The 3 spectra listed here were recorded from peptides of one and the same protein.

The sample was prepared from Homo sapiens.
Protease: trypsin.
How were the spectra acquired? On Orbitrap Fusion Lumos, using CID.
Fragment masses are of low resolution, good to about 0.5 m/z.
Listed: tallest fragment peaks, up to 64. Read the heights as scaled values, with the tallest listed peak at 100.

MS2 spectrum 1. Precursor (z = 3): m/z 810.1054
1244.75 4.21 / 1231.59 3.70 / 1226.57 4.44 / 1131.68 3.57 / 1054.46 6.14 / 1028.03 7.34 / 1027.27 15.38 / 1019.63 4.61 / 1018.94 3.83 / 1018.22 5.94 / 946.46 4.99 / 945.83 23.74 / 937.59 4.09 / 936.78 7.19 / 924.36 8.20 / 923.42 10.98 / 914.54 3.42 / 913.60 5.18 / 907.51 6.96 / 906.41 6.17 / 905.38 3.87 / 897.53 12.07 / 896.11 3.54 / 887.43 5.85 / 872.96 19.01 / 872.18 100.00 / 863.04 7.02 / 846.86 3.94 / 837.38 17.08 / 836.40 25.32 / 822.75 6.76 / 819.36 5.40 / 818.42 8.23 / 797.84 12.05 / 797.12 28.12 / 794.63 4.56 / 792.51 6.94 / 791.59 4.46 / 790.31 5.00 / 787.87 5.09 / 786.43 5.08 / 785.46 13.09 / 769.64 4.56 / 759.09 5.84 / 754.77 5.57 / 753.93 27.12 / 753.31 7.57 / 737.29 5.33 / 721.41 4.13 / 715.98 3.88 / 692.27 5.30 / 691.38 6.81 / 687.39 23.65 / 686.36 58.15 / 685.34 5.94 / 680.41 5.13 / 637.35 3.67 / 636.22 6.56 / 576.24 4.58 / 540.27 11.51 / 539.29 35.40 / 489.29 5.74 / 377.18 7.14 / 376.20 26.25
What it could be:
* FPDYLTVSPPIGDLQVFYK[TMT6plex] (secure)
Peak annotations: 872.18 = b16²⁺ | 686.36 = y3 | 539.29 = y2 | 797.12 = y12²⁺ | 753.93 = y11²⁺ | 376.20 = y1 | 836.40 = b7 | 945.83 = b17²⁺ | 687.39 = y3 isotope | 837.38 = b7 isotope | 1027.27 = b18²⁺ | 785.46 = y4 | 540.27 = y2 isotope | 923.42 = b8 | 818.42 = b7-H2O | 924.36 = b8 isotope | 377.18 = y1 isotope | 636.22 = b5 | 819.36 = b7-H2O isotope | 737.29 = b6 | 913.60 = y5 | 786.43 = y4 isotope | 905.38 = b8-H2O | 914.54 = y5 isotope

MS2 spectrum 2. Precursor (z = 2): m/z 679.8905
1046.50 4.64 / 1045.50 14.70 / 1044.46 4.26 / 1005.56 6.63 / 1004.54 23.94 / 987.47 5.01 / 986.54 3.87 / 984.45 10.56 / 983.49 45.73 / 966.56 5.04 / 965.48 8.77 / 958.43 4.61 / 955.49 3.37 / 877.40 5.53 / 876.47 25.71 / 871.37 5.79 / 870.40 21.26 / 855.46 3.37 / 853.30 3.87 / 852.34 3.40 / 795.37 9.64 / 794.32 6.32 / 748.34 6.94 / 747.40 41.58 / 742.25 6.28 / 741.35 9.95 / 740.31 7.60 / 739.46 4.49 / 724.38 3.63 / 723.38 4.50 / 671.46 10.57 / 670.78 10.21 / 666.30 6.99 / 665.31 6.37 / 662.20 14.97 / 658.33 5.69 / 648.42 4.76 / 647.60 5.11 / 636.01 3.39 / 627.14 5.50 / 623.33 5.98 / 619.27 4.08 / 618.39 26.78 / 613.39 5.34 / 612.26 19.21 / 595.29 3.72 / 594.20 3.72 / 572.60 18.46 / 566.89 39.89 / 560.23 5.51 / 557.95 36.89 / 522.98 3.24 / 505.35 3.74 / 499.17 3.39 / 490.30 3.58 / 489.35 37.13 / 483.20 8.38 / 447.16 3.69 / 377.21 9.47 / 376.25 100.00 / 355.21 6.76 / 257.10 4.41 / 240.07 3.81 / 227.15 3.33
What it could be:
* LLQQEEEIK[TMT6plex] (secure)
Peak annotations: 376.25 = y1 | 983.49 = b8 | 747.40 = y4 | 566.89 = y7²⁺ | 489.35 = y2 | 557.95 = y7-H2O²⁺ | 618.39 = y3 | 876.47 = y5 | 1004.54 = y6 | 870.40 = b7 | 612.26 = b5 | 984.45 = b8 isotope | 670.78 = precursor-H2O²⁺ | 741.35 = b6 | 377.21 = y1 isotope | 965.48 = b8-H2O | 483.20 = b4 | 748.34 = y4 isotope | 355.21 = b3 | 1005.56 = y6 isotope | 623.33 = y8²⁺ | 871.37 = b7 isotope | 877.40 = y5 isotope | 613.39 = b5 isotope | 987.47 = y6-NH3 | 723.38 = b6-H2O | 619.27 = y3 isotope | 853.30 = b7-NH3 | 986.54 = y6-H2O | 490.30 = y2 isotope | 852.34 = b7-H2O | 955.49 = a8 | 227.15 = b2

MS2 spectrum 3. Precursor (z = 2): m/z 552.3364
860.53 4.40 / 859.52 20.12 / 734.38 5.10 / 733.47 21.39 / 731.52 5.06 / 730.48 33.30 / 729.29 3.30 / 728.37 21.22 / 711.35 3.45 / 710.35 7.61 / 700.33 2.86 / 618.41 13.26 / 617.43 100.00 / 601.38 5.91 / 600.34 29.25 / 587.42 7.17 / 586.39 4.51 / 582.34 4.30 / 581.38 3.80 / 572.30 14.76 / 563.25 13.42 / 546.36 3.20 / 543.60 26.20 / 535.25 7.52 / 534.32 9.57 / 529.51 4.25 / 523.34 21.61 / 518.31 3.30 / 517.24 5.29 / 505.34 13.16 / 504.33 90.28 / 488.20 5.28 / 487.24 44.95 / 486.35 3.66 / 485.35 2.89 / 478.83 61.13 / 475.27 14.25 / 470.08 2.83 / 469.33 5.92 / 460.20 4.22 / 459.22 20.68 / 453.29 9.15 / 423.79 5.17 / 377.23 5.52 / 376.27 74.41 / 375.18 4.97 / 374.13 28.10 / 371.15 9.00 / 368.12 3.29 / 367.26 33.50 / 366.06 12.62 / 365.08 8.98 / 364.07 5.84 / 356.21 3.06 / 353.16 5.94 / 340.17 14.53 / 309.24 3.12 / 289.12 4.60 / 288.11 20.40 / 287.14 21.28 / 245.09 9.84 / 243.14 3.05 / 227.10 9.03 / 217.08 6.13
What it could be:
* FPEILQK[TMT6plex] (secure)
Peak annotations: 617.43 = y3 | 504.33 = y2 | 376.27 = y1 | 478.83 = y6²⁺ | 487.24 = b4 | 730.48 = y4 | 600.34 = b5 | 374.13 = b3 | 543.60 = precursor-H2O²⁺ | 728.37 = b6 | 459.22 = a4 | 859.52 = y5 | 572.30 = a5 | 618.41 = y3 isotope | 505.34 = y2 isotope | 245.09 = b2 | 227.10 = b2-H2O | 710.35 = b6-H2O | 217.08 = a2 | 601.38 = b5 isotope | 377.23 = y1 isotope | 488.20 = b4 isotope | 731.52 = y4 isotope | 375.18 = b3 isotope | 860.53 = y5 isotope | 582.34 = b5-H2O | 486.35 = y2-H2O | 729.29 = b6 isotope | 356.21 = b3-H2O

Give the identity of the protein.
Arginine--tRNA ligase, cytoplasmic (RARS1, P54136).

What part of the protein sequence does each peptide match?
LLQQEEEIK (12-20), FPDYLTVSPPIGDLQVFYK (256-274), FPEILQK (581-587).

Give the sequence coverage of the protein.
35 of 660 residues; coverage 5%.